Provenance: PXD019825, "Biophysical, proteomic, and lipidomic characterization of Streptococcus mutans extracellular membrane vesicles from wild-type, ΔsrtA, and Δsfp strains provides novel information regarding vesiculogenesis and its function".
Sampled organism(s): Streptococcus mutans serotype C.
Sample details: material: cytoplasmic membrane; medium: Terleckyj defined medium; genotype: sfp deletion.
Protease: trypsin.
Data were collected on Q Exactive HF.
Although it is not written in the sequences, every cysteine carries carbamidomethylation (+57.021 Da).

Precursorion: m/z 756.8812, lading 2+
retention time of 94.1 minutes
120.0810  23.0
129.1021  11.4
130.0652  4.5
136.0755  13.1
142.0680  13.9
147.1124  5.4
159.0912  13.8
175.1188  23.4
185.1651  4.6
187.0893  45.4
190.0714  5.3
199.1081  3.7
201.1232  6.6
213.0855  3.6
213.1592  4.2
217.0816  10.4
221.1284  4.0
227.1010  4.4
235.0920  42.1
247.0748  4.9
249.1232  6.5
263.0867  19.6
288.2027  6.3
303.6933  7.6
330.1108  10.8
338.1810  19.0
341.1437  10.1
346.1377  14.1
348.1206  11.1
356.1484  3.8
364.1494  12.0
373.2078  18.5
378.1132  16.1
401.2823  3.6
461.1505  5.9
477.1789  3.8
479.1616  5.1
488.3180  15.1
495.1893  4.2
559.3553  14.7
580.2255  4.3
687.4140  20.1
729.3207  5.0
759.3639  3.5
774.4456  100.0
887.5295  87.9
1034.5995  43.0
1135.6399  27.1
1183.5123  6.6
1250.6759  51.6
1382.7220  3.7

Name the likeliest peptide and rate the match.
MMDTFLSQASLIR
Probability correct: 99%

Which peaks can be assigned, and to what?
120.0810 imm F | 175.1188 y1 | 201.1232 internal LS | 217.0816 internal DT | 221.1284 internal TF-CO | 235.0920 a2 | 247.0748 internal MD | 249.1232 internal TF | 263.0867 b2 | 288.2027 y2 | 330.1108 internal MDT-H2O | 346.1377 internal DTF-H2O | 348.1206 internal MDT | 364.1494 internal DTF | 378.1132 b3 | 401.2823 y3 | 461.1505 b4-H2O | 479.1616 b4 | 488.3180 y4 | 495.1893 internal MDTF | 559.3553 y5 | 687.4140 y6 | 774.4456 y7 | 887.5295 y8 | 1034.5995 y9 | 1135.6399 y10 | 1250.6759 y11

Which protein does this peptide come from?
GntR family transcriptional regulator (IGS65_002930, A0AAX1K4J9), residues 118 to 130.

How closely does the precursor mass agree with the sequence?
Calculated m/z: 756.8811; error: +0.1 ppm.

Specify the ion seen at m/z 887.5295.
Ion: y8. m/z: 887.5295. Corresponds to the last 8 residues (LSQASLIR), charge 1+.